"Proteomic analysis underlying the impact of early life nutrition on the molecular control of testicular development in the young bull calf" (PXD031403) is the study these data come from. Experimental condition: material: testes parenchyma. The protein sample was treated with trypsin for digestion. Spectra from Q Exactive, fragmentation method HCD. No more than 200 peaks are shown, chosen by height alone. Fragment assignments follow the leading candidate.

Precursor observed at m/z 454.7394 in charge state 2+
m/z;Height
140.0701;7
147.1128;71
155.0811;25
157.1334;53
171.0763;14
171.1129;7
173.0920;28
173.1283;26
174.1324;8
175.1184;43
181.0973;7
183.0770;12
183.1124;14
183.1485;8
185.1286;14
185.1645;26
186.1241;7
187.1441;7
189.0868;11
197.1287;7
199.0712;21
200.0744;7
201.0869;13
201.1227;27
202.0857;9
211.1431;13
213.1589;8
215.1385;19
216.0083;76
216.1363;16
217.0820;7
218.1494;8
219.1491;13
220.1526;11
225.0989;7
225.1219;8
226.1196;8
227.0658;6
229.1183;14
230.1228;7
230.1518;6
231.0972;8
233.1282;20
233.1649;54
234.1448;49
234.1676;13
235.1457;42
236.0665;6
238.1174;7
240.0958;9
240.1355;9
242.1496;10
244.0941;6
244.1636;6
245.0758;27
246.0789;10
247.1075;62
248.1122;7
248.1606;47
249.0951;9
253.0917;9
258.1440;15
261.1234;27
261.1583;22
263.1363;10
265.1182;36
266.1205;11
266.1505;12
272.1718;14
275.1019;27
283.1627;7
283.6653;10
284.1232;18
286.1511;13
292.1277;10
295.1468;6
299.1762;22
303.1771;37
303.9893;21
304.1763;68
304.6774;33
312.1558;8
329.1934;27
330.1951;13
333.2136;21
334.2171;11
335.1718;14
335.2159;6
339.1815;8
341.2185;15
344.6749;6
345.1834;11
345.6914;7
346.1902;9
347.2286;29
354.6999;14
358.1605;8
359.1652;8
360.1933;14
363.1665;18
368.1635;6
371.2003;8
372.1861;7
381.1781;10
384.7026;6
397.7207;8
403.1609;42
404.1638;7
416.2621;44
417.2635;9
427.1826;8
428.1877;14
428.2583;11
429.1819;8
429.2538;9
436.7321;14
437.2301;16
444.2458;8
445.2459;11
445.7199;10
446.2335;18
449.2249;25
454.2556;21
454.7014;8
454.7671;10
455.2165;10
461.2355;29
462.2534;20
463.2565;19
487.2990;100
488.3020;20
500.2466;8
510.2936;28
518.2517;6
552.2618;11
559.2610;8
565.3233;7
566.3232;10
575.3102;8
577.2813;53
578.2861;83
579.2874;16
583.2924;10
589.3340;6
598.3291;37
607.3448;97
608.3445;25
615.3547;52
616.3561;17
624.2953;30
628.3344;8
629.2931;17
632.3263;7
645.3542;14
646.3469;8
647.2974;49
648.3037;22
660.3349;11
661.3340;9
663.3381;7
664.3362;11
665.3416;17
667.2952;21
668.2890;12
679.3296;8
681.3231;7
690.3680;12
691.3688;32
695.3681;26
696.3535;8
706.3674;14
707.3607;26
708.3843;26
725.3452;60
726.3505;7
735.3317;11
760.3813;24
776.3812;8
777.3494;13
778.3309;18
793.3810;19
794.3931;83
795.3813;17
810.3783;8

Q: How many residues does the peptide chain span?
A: Its length is 8 residues.

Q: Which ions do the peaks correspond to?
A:
- 147.1128: y1
- 173.0920: a2
- 183.0770: b2-H2O
- 201.0869: b2
- 230.1518: y2-H2O
- 248.1606: y2
- 284.1232: b3-H2O
- 304.1763: y5^2
- 304.6774: y5^2+i
- 345.6914: y6-H2O^2
- 347.2286: y3
- 354.6999: y6^2
- 381.1781: b4-H2O
- 510.2936: y4
- 589.3340: y5-H2O
- 607.3448: y5
- 608.3445: y5+i
- 691.3688: y6-NH3

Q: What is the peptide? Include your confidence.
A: EATPYVTK, probability 99%